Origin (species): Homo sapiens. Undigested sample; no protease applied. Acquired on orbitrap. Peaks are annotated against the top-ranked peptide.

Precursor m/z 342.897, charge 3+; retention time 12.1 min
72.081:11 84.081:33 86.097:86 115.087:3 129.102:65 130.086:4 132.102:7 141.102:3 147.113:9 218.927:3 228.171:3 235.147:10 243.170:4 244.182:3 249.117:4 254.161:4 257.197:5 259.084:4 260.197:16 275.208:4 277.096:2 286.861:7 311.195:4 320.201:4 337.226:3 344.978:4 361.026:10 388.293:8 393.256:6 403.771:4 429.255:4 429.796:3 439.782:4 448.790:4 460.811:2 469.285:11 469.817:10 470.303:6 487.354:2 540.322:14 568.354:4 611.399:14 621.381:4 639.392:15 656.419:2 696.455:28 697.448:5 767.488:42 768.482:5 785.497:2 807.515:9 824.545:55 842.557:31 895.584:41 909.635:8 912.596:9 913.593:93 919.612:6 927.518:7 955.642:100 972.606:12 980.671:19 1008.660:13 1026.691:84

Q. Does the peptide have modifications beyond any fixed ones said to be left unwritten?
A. The answer is no.

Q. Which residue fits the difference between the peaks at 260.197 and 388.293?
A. Between the peaks lies a gap of 128.096, matching lysine (K), for which the residue mass is 128.095.

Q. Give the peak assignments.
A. 132.102 (y1) | 260.197 (y2) | 388.293 (y3) | 487.354 (y4) | 244.182 (y4(2+)) | 429.796 (y7(2+)) | 955.642 (y8) | 540.322 (b5) | 639.392 (b6) | 320.201 (b6(2+)) | 767.488 (b7) | 895.584 (b8) | 243.170 (y2-NH3) | 469.817 (y8-NH3(2+)) | 621.381 (b6-H2O) | 311.195 (b6-H2O(2+)) | 439.782 (b8-NH3(2+)) | 141.102 (a2) | 611.399 (a6) | 337.226 (p-NH3(3+)) | 469.285 (int. PRSK) | 568.354 (int. PRSKV) | 696.455 (int. PRSKVK) | 72.081 (immonium V) | 84.081 (immonium K-NH3) | 86.097 (immonium L/I)

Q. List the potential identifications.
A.
1. APRSKVKKI, 99%